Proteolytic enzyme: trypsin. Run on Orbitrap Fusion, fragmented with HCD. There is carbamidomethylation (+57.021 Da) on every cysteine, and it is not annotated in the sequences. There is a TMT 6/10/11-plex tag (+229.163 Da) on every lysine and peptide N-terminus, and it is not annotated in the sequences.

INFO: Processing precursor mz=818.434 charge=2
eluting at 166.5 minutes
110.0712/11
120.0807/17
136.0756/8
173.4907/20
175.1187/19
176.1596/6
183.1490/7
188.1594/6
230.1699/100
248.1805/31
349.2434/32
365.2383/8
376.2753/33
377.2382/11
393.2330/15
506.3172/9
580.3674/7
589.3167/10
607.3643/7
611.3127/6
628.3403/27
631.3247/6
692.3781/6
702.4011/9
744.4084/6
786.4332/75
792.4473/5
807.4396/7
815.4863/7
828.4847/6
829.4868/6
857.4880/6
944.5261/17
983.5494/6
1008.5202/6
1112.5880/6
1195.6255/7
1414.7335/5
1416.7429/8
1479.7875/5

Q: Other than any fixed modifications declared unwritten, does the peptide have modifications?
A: Yes. Modification list: oxidation on M2.

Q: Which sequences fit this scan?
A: FM[Oxidation]ELLEPLNER - 99%

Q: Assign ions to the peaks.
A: 230.1699 (cleaved tag), 786.4332 (parent-CH4SO++), 349.2434 (a1+), 628.3403 (y5+), 175.1187 (y1+), 944.5261 (b6-CH4SO+), 120.0807 (imm F), 377.2382 (b1+), 589.3167 (b3-CH4SO+), 702.4011 (b4-CH4SO+), 815.4863 (b5-CH4SO+), 1195.6255 (y10-CH4SO+), 983.5494 (y8+), 1008.5202 (b6+), 1112.5880 (y9+), 611.3127 (y5-NH3+)
Another precursor seems to contribute: YLTAETFGFK (2+), giving 376.2753 (y1+), 506.3172 (b2+), 580.3674 (y3+), 607.3643 (b3+), 807.4396 (b5+), 828.4847 (y5+)